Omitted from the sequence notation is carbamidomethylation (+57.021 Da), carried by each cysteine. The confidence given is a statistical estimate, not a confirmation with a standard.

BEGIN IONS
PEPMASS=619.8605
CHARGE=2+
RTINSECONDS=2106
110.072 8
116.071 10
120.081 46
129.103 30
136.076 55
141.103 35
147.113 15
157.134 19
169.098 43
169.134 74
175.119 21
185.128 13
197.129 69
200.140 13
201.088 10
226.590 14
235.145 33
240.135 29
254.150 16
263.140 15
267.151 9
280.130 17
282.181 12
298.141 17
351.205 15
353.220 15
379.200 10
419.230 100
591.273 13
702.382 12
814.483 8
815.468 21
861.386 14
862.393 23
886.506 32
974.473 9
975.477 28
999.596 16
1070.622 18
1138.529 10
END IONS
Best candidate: APALALNAQIEK
Estimated confidence: 99%
Mods: none
Chemical formula: C55H95N15O17
Theoretical neutral mass: 1237.7030 Da
Error: +2.8 ppm
Matched intensity: 29%
Backbone bonds with an ion: 6 of 11
Neutral mass: 1237.706 Da
Peptide ends: one end was not made by the enzyme
What each peak is:
b2: 169.098
a2: 141.103
y8: 886.506
y1-H2O: 129.103
b3: 240.135
y7: 815.468
y10: 1070.622
y9: 999.596
b4: 353.220
y1: 147.113
int PAL: 282.181
y6: 702.382

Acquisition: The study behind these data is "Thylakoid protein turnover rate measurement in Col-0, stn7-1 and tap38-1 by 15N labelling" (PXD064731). The biological source of the sample is Arabidopsis thaliana. Sample details: strain: Col-0; genotype: wild type; treatment: 15N metabolic labelling. Digest: trypsin. Instrument: Orbitrap Exploris 240; fragmentation: HCD.